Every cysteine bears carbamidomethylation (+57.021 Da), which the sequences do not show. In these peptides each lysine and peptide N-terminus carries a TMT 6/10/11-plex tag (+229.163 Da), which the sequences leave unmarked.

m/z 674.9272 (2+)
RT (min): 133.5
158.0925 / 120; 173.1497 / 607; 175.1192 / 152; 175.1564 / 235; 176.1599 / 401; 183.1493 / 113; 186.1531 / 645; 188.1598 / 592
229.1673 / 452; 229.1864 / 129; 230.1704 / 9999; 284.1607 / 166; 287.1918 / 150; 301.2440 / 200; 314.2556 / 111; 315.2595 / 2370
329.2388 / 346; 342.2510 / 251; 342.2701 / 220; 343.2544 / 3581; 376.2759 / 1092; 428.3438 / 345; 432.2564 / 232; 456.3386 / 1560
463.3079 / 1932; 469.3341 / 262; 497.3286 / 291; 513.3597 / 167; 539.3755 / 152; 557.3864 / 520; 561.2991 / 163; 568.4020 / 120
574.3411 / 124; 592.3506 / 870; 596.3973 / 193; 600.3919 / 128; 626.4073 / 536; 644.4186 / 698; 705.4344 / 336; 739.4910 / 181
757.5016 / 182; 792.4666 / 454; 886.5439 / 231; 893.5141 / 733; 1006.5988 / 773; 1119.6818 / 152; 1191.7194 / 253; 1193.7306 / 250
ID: IITSIESK
Confidence: firm
Formula: C55[13C]8H111N11[15N]2O18 | Precursor mass error: +1.4 ppm | Cleavages seen: 7 of 7 | Neutral mass: 1347.840 Da
Ion assignments: 230.17 whole tag, 343.25 b1, 315.26 a1, 463.31 y2, 456.34 b2, 376.28 y1, 592.35 y3, 1006.60 y7, 893.51 y6, 644.42 b4, 626.41 b4-H2O, 557.39 b3, 792.47 y5, 428.34 a2, 705.43 y4, 886.54 b6, 757.50 b5, 739.49 b5-H2O, 539.38 b3-H2O, 574.34 y3-H2O
Apparently also in the isolation window: GPLVIYDKDEGISR (3+), giving 175.12 y1, 432.26 y4, 497.33 b3, 561.30 y5, 596.40 b4

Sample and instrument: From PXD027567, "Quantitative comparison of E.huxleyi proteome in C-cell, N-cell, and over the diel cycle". Sample: Emiliania huxleyi. Enzyme used for proteolysis: trypsin. The measurements used Q Exactive HF as the mass spectrometer and HCD for fragmentation.